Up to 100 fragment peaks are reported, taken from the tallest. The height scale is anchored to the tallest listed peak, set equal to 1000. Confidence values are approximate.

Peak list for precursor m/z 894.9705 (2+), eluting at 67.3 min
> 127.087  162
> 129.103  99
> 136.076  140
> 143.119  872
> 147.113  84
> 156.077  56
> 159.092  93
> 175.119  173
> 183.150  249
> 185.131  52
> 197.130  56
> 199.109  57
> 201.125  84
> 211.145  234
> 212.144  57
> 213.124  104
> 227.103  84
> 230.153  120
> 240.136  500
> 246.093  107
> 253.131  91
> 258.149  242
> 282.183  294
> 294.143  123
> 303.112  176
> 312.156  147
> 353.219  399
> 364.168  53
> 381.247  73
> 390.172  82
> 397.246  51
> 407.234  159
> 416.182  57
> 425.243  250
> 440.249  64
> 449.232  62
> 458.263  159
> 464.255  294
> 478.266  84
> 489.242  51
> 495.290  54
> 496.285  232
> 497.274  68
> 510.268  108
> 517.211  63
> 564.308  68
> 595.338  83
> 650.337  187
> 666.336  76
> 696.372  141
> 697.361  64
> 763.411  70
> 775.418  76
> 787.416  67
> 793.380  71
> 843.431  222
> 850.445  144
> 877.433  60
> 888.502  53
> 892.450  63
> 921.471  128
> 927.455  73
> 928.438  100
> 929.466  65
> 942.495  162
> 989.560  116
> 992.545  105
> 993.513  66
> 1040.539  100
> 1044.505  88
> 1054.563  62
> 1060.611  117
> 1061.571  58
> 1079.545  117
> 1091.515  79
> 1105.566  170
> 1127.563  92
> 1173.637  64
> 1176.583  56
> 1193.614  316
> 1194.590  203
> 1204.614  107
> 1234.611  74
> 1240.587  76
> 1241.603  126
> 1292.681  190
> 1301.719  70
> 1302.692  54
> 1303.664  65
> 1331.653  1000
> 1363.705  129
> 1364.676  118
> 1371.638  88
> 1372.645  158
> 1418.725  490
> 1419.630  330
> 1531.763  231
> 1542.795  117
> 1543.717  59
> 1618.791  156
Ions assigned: {"Imm-Y": 136.076, "a1": 143.119, "y1": 175.119, "a2": 230.153, "b2-18": 240.136, "b2": 258.149, "b3-18": 353.219, "b4-18": 440.249, "b4": 458.263, "y4": 510.268, "y11(2+)": 666.336, "y6": 696.372, "y7": 843.431, "y8": 942.495, "y9": 1105.566, "y10": 1234.611, "y11": 1331.653, "y13": 1531.763, "y14": 1618.791}
Top candidate: (cam)-ISLSPEYVFSVSTFR, medium

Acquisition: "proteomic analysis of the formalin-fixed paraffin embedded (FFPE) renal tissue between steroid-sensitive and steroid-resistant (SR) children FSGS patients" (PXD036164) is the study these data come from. The sample was sourced from Homo sapiens. The proteins were cleaved with trypsin. The measurements used Q Exactive HF as the mass spectrometer and HCD for fragmentation.